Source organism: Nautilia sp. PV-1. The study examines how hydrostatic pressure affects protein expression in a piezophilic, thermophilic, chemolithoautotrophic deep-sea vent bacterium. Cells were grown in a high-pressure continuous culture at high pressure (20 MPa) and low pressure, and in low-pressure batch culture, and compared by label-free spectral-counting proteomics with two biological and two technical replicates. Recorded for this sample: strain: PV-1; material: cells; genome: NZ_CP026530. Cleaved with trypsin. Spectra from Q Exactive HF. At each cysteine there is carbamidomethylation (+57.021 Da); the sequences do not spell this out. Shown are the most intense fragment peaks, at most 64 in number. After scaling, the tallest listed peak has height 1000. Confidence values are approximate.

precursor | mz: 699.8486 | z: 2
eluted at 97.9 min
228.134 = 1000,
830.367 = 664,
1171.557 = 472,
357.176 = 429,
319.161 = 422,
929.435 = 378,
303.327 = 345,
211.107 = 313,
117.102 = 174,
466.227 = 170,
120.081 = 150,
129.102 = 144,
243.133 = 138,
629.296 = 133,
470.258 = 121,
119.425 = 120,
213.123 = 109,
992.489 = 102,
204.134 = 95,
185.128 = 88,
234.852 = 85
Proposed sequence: VQELVSNYFN[Deamidated]GK (prob. 98%)
Molecular formula: C63H95N15O21; Theoretical neutral mass: 1397.6827 Da; Precursor error: -0.0 ppm; Backbone bonds with an ion: 8 of 11; Precursor neutral mass: 1397.683 Da
Ion assignments: {"120.081": "F immonium", "129.102": "y1-H2O", "204.134": "y2", "211.107": "b2-NH3", "228.134": "b2", "243.133": "int(EL)", "319.161": "y3", "357.176": "b3", "466.227": "y4", "470.258": "b4", "629.296": "y5", "830.367": "y7", "929.435": "y8", "1171.557": "y10"}